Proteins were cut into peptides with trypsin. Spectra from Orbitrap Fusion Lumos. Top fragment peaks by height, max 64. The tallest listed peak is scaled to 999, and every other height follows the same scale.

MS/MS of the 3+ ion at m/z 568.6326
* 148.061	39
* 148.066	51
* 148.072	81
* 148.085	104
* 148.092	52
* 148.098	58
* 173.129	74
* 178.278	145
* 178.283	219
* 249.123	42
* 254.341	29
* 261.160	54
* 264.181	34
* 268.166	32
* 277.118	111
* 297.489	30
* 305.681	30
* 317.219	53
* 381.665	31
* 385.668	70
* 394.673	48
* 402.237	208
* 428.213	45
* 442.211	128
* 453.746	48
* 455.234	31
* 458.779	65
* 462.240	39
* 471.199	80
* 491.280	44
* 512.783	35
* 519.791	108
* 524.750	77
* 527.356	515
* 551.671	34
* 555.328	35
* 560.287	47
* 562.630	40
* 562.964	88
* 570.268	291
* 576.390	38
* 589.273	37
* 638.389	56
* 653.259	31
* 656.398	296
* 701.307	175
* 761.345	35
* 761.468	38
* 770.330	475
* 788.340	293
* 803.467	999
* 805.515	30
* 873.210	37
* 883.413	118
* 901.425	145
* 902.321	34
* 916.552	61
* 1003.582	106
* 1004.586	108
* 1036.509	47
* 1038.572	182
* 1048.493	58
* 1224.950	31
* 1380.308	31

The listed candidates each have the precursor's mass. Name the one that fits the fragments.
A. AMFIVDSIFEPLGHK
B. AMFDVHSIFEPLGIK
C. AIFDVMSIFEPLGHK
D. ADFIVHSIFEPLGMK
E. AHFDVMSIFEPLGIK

The answer is E. Counting the matched b and y ions gives 0 for A, 16 for B, 0 for C, 0 for D and 18 for E.

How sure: 0.99
Annotated peaks: y7 = 803.467, y5 = 527.356, b7-H2O = 770.330, y6 = 656.398, b7 = 788.340, b5 = 570.268, y7^2 = 402.237, b6 = 701.307, b8 = 901.425, b8-H2O^2 = 442.211, b8-H2O = 883.413, internal-FE = 277.118, y9 13C = 1004.586, y9 = 1003.582, b4 = 471.199, b9^2 = 524.750, b7-H2O^2 = 385.668, y8^2 = 458.779, y8 = 916.552, b9 = 1048.493, y6-H2O = 638.389, internal-IF = 261.160, y3 = 317.219, b7^2 = 394.673, internal-FE-CO = 249.123, precursor-H2O^3 = 562.630, b10^2 = 589.273, y5^2 = 264.181, internal-PLG = 268.166